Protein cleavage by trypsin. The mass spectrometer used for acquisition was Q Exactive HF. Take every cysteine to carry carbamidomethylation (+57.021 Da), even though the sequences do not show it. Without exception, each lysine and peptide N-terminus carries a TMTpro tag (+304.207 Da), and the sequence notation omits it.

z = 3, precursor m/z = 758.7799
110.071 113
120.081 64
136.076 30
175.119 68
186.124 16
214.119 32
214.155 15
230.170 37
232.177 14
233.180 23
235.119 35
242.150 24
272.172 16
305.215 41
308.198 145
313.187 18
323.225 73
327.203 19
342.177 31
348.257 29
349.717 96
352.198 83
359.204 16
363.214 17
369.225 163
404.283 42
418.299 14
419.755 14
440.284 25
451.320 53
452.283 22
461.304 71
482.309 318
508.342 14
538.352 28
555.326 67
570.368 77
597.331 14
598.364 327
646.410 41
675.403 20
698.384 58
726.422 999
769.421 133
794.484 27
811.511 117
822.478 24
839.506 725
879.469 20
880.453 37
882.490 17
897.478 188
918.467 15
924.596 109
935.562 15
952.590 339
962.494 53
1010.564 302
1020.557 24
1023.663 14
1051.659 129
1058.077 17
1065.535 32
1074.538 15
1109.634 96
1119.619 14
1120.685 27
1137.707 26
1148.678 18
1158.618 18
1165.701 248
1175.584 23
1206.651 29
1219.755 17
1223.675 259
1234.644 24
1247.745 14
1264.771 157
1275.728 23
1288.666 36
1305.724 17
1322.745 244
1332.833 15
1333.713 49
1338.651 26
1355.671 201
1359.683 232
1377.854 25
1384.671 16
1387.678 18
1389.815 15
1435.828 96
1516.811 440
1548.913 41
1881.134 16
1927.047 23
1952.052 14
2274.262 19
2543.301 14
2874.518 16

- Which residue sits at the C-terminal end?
  R (arginine).

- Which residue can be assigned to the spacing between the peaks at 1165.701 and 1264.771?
  The spacing of 99.070 matches valine (V), whose residue mass is 99.068.

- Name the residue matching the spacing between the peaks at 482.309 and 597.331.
  The observed gap, 115.022, agrees with the residue mass of aspartate (D), 115.027.

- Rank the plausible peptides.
  VGHQLIVNVLQATDLPPR
P(correct): 0.99

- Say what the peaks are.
  b4 = 726.422, b5 = 839.506, b6 = 952.590, b3 = 598.364, y4 = 482.309, y9 = 1010.564, y11 = 1223.675, b8 = 1165.701, y12 = 1322.745, y8 = 897.478, y3 = 369.225, b9 = 1264.771, int(LPP) = 308.198, y7 = 769.421, b7 = 1051.659, a5 = 811.511, Imm-H = 110.071, a6 = 924.596, y10 = 1109.634, y13 = 1435.828, y3-NH3 = 352.198, a3 = 570.368, b2 = 461.304, y1 = 175.119, y6 = 698.384, b1 = 404.283, intact tag = 305.215, y14 = 1548.913, y8-NH3 = 880.453, int(VN) = 214.119, y11-NH3 = 1206.651, a8 = 1137.707, int(LIVN) = 440.284, b10 = 1377.854, int(QL) = 242.150, b5-NH3 = 822.478, y8-H2O = 879.469, int(IVN) = 327.203, int(VNV) = 313.187, b8-NH3 = 1148.678, y12-NH3 = 1305.724, int(VN-CO) = 186.124, y2 = 272.172, int(QL-CO) = 214.155, b6-NH3 = 935.562, y5 = 597.331, a7 = 1023.663, b9-NH3 = 1247.745

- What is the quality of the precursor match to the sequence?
  m/z (calc) = 758.7800; error = -0.1 ppm.

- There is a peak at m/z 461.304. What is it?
  Ion b2 is the peak at m/z 461.304: the first 2 residues (VG), charge 1+.

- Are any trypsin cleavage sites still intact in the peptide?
  No missed sites.

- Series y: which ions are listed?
  y1, y2, y3, y4, y5, y6, y7, y8, y9, y10, y11, y12, y13 and y14.